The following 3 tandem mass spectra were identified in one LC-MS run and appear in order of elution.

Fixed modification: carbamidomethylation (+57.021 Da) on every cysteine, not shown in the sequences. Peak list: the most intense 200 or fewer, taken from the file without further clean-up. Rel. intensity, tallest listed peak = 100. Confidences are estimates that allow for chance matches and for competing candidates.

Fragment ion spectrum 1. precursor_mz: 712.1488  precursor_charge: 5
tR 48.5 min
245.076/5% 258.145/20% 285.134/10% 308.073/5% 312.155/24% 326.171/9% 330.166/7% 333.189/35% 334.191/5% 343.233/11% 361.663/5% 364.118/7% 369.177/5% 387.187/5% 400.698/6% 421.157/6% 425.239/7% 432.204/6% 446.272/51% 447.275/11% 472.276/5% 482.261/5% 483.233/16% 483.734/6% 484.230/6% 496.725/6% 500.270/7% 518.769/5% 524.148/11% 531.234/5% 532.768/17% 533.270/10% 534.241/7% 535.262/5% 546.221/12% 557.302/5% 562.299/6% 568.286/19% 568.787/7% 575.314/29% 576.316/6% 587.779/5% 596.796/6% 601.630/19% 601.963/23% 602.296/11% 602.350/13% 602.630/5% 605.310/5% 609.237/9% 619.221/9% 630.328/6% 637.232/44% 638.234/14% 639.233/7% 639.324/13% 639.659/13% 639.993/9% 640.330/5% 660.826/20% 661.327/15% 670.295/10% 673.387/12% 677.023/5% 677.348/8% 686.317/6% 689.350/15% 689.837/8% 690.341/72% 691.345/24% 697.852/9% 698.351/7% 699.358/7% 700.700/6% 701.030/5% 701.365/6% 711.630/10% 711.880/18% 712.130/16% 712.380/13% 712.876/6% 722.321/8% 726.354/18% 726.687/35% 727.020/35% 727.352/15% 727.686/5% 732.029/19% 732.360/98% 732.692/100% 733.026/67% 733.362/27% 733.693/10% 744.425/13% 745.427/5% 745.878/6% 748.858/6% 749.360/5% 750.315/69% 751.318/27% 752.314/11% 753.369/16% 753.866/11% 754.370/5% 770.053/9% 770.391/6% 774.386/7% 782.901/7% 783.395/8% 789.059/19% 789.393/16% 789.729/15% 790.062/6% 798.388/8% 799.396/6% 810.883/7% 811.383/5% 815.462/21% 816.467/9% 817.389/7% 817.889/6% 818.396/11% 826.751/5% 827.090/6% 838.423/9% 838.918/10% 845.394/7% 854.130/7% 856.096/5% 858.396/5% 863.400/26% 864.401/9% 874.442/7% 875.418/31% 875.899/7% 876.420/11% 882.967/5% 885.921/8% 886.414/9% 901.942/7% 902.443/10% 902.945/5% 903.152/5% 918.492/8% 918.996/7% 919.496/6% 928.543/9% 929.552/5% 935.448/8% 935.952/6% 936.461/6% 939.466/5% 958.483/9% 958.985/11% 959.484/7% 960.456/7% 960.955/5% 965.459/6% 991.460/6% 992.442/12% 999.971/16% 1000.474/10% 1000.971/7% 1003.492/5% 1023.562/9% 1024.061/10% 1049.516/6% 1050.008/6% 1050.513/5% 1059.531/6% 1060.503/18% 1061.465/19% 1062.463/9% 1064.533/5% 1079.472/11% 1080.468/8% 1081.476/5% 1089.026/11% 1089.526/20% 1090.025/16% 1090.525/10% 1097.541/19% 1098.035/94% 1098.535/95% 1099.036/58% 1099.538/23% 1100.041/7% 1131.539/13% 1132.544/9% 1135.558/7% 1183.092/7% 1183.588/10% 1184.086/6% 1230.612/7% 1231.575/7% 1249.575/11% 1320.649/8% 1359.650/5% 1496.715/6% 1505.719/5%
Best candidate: SEM[Oxidation]CLILESLGIPVEVHHHEVAGQGQN[Deamidated]EIGTR
Assignment confidence: 98%
Formula: C150H242N44O52S2 | Precursor error: -0.3 ppm | Matched intensity: 62% | From protein: Glutamine synthetase (glnA1, Q0K990) | Position in protein: 196-227
Matched peaks:
ion	m/z
y3	333.189
y4	446.272
y5	575.314
y6	690.341
y7	818.396
y8	875.418
y10	1060.503
y11	1131.539
y12	1230.612
y13	1359.650
y14	1496.715
y14^2	748.858
y15^2	817.389
y16^2	885.921
y17^2	935.448
y18^2	999.971
y19^2	1049.516
y20^2	1098.035
y20^3	732.360
y21^3	770.053
y22^2	1183.092
y22^3	789.059
y23^3	826.751
b3	364.118
b4	524.148
b5	637.232
b6	750.315
b7	863.400
b8	992.442
b9	1079.472
b11	1249.575
y5-18	557.302
y7-18^2	400.698
y8-17	858.396
y18-17^2	991.460
y20-18^2	1089.026
y20-17^2	1089.526
b5-18	619.221
b6-64	686.317
b7-64	799.396
b7-18	845.394
b9-18	1061.465
b11-18	1231.575
a5	609.237
a6	722.321
internal N[Deamidated]E	245.076
internal SLG	258.145
internal M[Oxidation]C	308.073
internal LES-18	312.155
internal PVE	326.171
internal LES	330.166
internal ESLG	387.187
internal M[Oxidation]CL	421.157
internal PVEV	425.239
internal M[Oxidation]CLI	534.241
internal PVEVH	562.299
internal PVEVHH	699.358
y3+i	334.191
y4+i	447.275
y5+i	576.316
b5+i	638.234
b5+2i	639.233
y6+i	691.345
y20^3+i	732.692
y20^3+2i	733.026
y20^3+3i	733.362
y14^2+i	749.360
b6+i	751.318
b6+2i	752.314
y21^3+i	770.391
y22^3+i	789.393
y22^3+2i	789.729
y22^3+3i	790.062
y15^2+i	817.889
y23^3+i	827.090
b7+i	864.401
y8+i	876.420
y17^2+i	935.952
y17^2+2i	936.461
y18^2+i	1000.474
y18^2+2i	1000.971
b9-18+i	1062.463
b9+i	1080.468
b9+2i	1081.476
y20-17^2+i	1090.025
y20-17^2+2i	1090.525
y20^2+i	1098.535
y20^2+2i	1099.036
y20^2+3i	1099.538
y11+i	1132.544
y22^2+i	1183.588
y22^2+2i	1184.086

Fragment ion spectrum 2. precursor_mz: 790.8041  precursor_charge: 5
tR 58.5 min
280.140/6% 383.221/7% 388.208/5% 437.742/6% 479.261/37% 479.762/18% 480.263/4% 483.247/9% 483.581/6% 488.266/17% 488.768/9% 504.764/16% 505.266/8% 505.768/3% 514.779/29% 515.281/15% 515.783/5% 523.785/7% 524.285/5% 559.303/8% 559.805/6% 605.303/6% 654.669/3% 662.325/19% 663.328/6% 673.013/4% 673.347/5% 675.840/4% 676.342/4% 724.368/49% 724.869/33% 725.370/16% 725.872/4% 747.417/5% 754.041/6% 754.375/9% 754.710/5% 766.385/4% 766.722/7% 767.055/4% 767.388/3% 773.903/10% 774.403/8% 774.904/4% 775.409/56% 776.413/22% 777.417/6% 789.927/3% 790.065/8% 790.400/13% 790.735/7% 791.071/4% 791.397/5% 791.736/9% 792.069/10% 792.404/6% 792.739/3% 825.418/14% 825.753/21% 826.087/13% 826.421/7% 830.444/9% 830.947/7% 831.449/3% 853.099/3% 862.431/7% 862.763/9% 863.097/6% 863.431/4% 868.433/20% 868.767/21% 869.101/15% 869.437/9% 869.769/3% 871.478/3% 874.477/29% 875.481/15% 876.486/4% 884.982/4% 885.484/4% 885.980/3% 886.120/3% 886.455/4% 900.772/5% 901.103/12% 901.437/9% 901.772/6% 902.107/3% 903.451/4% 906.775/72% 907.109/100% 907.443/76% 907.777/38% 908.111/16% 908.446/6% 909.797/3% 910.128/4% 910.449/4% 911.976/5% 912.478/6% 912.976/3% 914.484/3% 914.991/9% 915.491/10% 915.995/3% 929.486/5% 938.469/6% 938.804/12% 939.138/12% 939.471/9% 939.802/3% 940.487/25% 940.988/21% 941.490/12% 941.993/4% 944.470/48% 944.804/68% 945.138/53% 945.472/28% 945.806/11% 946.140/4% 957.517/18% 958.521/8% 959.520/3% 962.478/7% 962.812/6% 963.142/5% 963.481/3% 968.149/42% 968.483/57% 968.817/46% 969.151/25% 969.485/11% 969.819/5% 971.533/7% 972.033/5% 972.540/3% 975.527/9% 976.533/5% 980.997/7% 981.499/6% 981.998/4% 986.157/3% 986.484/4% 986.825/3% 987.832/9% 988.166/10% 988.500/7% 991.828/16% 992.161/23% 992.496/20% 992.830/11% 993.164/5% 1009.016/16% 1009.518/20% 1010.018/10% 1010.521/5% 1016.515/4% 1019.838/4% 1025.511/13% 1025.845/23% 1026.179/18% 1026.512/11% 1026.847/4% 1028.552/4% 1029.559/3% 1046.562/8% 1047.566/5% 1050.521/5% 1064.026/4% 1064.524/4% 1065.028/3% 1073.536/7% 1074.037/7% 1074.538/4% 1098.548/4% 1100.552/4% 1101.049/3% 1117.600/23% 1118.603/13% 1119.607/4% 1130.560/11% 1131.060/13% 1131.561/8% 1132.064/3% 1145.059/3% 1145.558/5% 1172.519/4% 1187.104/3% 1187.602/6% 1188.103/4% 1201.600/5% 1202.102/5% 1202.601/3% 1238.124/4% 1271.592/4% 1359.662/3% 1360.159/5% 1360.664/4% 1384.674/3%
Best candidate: AAHPEVGIVTAAIDETLNEHGYIVPGLGDAGDRLYGTR selected as M+2
Assignment confidence: 99%
Formula: C173H271N49O57 | Matched intensity: 80% | From protein: Uracil phosphoribosyltransferase (upp, A0AAE5ZLC1) | Position in protein: 191-228
Matched peaks:
ion	m/z
y6^2	383.221
y9^2	504.764
y13^2	675.840
y14^2	724.368
y14^3	483.247
y15^2	773.903
y16^2	830.444
y17^2	911.976
y18^2	940.487
y19^2	1009.016
y19^3	673.013
y20^2	1073.536
y21^2	1130.560
y21^3	754.041
y22^2	1187.104
y23^3	825.418
y24^3	868.433
y25^2	1359.662
y25^3	906.775
y26^3	944.470
y27^3	968.149
y28^3	991.828
y29^3	1025.511
b3	280.140
b6	605.303
b7	662.325
b8	775.409
b8^2	388.208
b9	874.477
b9^2	437.742
b10	975.527
b10^2	488.266
b11	1046.562
b11^2	523.785
b12	1117.600
b12^2	559.303
b22^2	1145.059
b23^2	1201.600
b10-18	957.517
b10-18^2	479.261
b11-18	1028.552
b11-18^2	514.779
a8	747.417
parent^5	790.400
b10-18^2+i	479.762
b10-18^2+2i	480.263
y14^3+i	483.581
b10^2+i	488.768
y9^2+i	505.266
y9^2+2i	505.768
b11-18^2+i	515.281
b11-18^2+2i	515.783
b11^2+i	524.285
b12^2+i	559.805
b7+i	663.328
y19^3+i	673.347
y13^2+i	676.342
y14^2+i	724.869
y14^2+2i	725.370
y14^2+3i	725.872
y21^3+i	754.375
y21^3+2i	754.710
y15^2+i	774.403
y15^2+2i	774.904
b8+i	776.413
b8+2i	777.417
y23^3+i	825.753
y23^3+2i	826.087
y23^3+3i	826.421
y16^2+i	830.947
y16^2+2i	831.449
y24^3+i	868.767
y24^3+2i	869.101
y24^3+3i	869.437
b9+i	875.481
b9+2i	876.486
y25^3+i	907.109
y25^3+2i	907.443
y25^3+3i	907.777
y17^2+i	912.478
y17^2+2i	912.976
y18^2+i	940.988
y18^2+2i	941.490
y18^2+3i	941.993
y26^3+i	944.804
y26^3+2i	945.138
y26^3+3i	945.472
b10-18+i	958.521
b10-18+2i	959.520
y27^3+i	968.483
y27^3+2i	968.817
y27^3+3i	969.151
b10+i	976.533
y28^3+i	992.161
y28^3+2i	992.496
y28^3+3i	992.830
y19^2+i	1009.518
y19^2+2i	1010.018
y19^2+3i	1010.521
y29^3+i	1025.845
y29^3+2i	1026.179
y29^3+3i	1026.512
b11-18+i	1029.559
b11+i	1047.566
y20^2+i	1074.037
y20^2+2i	1074.538
b12+i	1118.603
b12+2i	1119.607
y21^2+i	1131.060
y21^2+2i	1131.561
y21^2+3i	1132.064
b22^2+i	1145.558
y22^2+i	1187.602
y22^2+2i	1188.103
b23^2+i	1202.102
b23^2+2i	1202.601
y25^2+i	1360.159
y25^2+2i	1360.664

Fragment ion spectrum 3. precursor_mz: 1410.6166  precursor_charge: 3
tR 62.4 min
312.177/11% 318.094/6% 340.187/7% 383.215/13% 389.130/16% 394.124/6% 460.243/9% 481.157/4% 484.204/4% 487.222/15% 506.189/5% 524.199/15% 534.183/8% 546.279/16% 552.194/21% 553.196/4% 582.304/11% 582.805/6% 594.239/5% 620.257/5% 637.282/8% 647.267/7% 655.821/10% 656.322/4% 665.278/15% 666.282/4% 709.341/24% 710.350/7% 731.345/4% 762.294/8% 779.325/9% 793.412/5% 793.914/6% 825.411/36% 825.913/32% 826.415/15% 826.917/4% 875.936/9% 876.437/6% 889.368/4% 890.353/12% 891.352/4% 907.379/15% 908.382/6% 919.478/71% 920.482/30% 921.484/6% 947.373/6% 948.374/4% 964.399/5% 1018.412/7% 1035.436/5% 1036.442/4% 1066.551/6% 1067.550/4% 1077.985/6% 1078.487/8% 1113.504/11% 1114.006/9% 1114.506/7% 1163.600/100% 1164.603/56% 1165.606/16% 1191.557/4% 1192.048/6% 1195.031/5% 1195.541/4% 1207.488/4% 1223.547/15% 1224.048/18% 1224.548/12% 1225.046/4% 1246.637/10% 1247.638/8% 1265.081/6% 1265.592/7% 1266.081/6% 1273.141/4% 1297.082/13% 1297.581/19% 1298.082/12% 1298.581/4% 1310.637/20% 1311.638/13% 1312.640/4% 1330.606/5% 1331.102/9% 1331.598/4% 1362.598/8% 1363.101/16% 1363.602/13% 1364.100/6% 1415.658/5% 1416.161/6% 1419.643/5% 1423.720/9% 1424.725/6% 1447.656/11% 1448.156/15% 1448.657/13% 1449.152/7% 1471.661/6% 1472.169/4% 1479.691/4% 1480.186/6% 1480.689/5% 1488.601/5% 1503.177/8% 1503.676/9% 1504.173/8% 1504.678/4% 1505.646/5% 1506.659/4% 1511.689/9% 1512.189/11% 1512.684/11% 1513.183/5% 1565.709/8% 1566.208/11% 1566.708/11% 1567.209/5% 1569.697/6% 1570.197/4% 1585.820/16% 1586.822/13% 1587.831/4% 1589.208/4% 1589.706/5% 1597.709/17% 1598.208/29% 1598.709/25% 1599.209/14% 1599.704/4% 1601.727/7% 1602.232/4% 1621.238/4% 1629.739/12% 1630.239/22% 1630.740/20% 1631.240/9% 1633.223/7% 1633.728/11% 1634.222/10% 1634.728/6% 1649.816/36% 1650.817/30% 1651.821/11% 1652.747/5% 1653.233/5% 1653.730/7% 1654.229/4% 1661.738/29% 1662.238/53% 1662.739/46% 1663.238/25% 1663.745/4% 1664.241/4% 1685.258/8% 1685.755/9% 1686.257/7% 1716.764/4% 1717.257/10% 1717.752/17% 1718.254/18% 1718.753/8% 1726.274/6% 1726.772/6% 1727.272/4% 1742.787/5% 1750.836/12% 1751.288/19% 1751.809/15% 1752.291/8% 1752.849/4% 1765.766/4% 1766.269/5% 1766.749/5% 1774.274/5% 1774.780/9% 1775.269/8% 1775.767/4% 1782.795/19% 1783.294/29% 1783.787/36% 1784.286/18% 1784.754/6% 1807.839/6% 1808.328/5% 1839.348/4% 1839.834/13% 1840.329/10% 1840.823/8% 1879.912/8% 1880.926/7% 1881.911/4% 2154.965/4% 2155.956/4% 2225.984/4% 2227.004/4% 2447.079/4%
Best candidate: ASDDYLNQGAGDQGLMFGYACDETPELM[Oxidation]PFPIYYAHR selected as M+1
Assignment confidence: 99%
Formula: C187H266N46O61S3 | Matched intensity: 86% | From protein: S-adenosylmethionine synthase (metK, Q0KF39) | Position in protein: 111-147
Matched peaks:
ion	m/z
y2	312.177
y3	383.215
y4	546.279
y5	709.341
y7	919.478
y7^2	460.243
y8	1066.551
y9	1163.600
y9^2	582.304
y10	1310.637
y10^2	655.821
y11	1423.720
y13	1649.816
y13^2	825.411
y14^2	875.936
y15	1879.912
y17	2154.965
y17^2	1077.985
y18	2225.984
y18^2	1113.504
y19^2	1195.031
y20^2	1223.547
y21^2	1297.082
y22^2	1362.598
y24^2	1447.656
y25^2	1511.689
y27^2	1597.709
y28^2	1633.223
y29^2	1661.738
y31^2	1782.795
b4	389.130
b5	552.194
b6	665.278
b7	779.325
b8	907.379
b9	964.399
b10	1035.436
b12	1207.488
b15	1505.646
y10-64	1246.637
y13-64	1585.820
y13-64^2	793.412
y21-64^2	1265.081
y22-64^2	1330.606
y24-64^2	1415.658
y25-64^2	1479.691
y25-17^2	1503.177
y27-64^2	1565.709
y29-64^2	1629.739
y30-18^2	1716.764
y30-17^2	1717.257
y31-17^2	1774.274
b5-18	534.183
b6-18	647.267
b7-17	762.294
b8-18	889.368
b8-17	890.353
b9-17	947.373
b10-17	1018.412
a5	524.199
a6	637.282
internal SDD	318.094
internal PEL	340.187
internal DDY	394.124
internal SDDY	481.157
internal PELM[Oxidation]	487.222
internal PELM[Oxidation]PF	731.345
b5+i	553.196
y9^2+i	582.805
y10^2+i	656.322
b6+i	666.282
y5+i	710.350
y13-64^2+i	793.914
y13^2+i	825.913
y13^2+2i	826.415
y13^2+3i	826.917
y14^2+i	876.437
b8-17+i	891.352
b8+i	908.382
y7+i	920.482
y7+2i	921.484
b9-17+i	948.374
b10+i	1036.442
y8+i	1067.550
y17^2+i	1078.487
y18^2+i	1114.006
y18^2+2i	1114.506
y9+i	1164.603
y9+2i	1165.606
y19^2+i	1195.541
y20^2+i	1224.048
y20^2+2i	1224.548
y20^2+3i	1225.046
y10-64+i	1247.638
y21-64^2+i	1265.592
y21^2+i	1297.581
y21^2+2i	1298.082
y21^2+3i	1298.581
y10+i	1311.638
y10+2i	1312.640
y22-64^2+i	1331.102
y22-64^2+2i	1331.598
y22^2+i	1363.101
y22^2+2i	1363.602
y22^2+3i	1364.100
y24-64^2+i	1416.161
y11+i	1424.725
y24^2+i	1448.156
y24^2+2i	1448.657
y24^2+3i	1449.152
y25-64^2+i	1480.186
y25-64^2+2i	1480.689
y25-17^2+i	1503.676
y25-17^2+2i	1504.173
y25-17^2+3i	1504.678
b15+i	1506.659
y25^2+i	1512.189
y25^2+2i	1512.684
y25^2+3i	1513.183
y27-64^2+i	1566.208
y27-64^2+2i	1566.708
y27-64^2+3i	1567.209
y13-64+i	1586.822
y13-64+2i	1587.831
y27^2+i	1598.208
y27^2+2i	1598.709
y27^2+3i	1599.209
y29-64^2+i	1630.239
y29-64^2+2i	1630.740
y29-64^2+3i	1631.240
y28^2+i	1633.728
y28^2+2i	1634.222
y28^2+3i	1634.728
y13+i	1650.817
y13+2i	1651.821
y29^2+i	1662.238
y29^2+2i	1662.739
y29^2+3i	1663.238
y30-17^2+i	1717.752
y30-17^2+2i	1718.254
y30-17^2+3i	1718.753
y31-17^2+i	1774.780
y31-17^2+2i	1775.269
y31-17^2+3i	1775.767
y31^2+i	1783.294
y31^2+2i	1783.787
y31^2+3i	1784.286
y15+i	1880.926
y17+i	2155.956
y18+i	2227.004

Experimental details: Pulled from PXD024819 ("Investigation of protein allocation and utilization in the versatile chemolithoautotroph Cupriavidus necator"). Source species: Cupriavidus necator H16. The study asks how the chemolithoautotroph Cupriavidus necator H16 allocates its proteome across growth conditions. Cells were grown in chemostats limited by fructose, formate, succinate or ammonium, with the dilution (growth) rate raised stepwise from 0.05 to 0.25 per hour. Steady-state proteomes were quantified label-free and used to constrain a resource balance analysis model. Experimental condition: strain: H16 (DSM 428); genome: GCA_000009285.2; material: whole cells; setting: chemostat steady state; medium: minimal medium, ammonium limitation (fructose carbon source); dilution rate: 0.20 per hour. Proteolytic enzyme: trypsin. The fragmentation method was HCD, and the measurements were made on Q Exactive HF.